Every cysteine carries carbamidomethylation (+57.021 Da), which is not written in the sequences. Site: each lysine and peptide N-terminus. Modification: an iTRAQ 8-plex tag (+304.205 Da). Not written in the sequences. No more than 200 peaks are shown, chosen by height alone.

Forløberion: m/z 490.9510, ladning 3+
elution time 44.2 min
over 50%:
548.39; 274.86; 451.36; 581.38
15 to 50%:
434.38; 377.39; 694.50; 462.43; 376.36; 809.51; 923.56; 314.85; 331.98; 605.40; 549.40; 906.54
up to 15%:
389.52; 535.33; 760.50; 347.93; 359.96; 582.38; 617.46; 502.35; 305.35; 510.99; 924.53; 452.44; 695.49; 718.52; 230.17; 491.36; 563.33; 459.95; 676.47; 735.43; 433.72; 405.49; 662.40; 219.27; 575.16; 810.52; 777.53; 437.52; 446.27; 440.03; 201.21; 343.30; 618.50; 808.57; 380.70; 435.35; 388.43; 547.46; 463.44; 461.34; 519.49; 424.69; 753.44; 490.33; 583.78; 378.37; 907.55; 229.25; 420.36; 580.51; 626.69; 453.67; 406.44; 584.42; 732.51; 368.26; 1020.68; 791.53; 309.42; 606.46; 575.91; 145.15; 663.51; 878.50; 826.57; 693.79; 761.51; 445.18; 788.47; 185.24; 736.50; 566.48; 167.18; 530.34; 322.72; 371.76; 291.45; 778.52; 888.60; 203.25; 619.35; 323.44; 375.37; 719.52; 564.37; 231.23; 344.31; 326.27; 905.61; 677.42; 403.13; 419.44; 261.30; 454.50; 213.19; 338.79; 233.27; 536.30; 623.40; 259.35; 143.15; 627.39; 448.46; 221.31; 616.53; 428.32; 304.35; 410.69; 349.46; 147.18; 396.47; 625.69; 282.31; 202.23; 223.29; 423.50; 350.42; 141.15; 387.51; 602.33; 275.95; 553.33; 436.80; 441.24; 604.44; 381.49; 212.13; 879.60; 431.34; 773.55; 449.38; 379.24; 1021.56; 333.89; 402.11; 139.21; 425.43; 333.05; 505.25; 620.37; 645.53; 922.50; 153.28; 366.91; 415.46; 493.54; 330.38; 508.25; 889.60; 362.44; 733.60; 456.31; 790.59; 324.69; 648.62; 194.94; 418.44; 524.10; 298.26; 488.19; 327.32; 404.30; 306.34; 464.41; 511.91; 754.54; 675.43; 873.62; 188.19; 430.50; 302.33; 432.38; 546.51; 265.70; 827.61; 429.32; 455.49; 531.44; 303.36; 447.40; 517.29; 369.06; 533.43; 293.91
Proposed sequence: EFIDNPK
Probability: 99%
Mods: only the fixed ones
Error: -1.9 ppm
Intensity explained: 53%
Cleavages seen: 6 of 6
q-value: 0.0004
Protein match: Mitochondrial chaperone BCS1 (Bcs1l, A6JVV4)
Position in protein: 207-213
Neutral mass: 1469.831 Da
Order taken from the database: none
Interpreted peaks:
- y1 +K, 451.36
- y2 +P, 548.39
- y2++, 274.86
- y3 +N, 662.40
- y3++, 331.98
- y4 +D, 777.53
- y4++, 389.52
- b1 +E, 434.38
- b2 +F, 581.38
- b3 +I, 694.50
- b3++, 347.93
- b4 +D, 809.51
- b5 +N, 923.56
- b5++, 462.43
- b6++ +P, 510.99
- y4-NH3, 760.50
- b2-H2O, 563.33
- b3-H2O, 676.47
- b5-NH3, 906.54
- b1 13C, 435.35
- y1 13C, 452.44
- y2 13C, 549.40
- b2-H2O 13C, 564.37
- b2 13C, 582.38
- y3 13C, 663.51
- b3-H2O 13C, 677.42
- b3 13C, 695.49
- y4-NH3 13C, 761.51
- y4 13C, 778.52
- b4 13C, 810.52
- b5-NH3 13C, 907.55
- b5 13C, 924.53

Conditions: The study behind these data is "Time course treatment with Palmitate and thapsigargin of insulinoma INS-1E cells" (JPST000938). Origin (species): Rattus rattus. Sample details: material: INS-1E insulinoma cells; strain: INS-1E. The digestion used trypsin. Instrument: LTQ Orbitrap Velos (fragmentation by CID). Fragment tolerance: 0.5 m/z.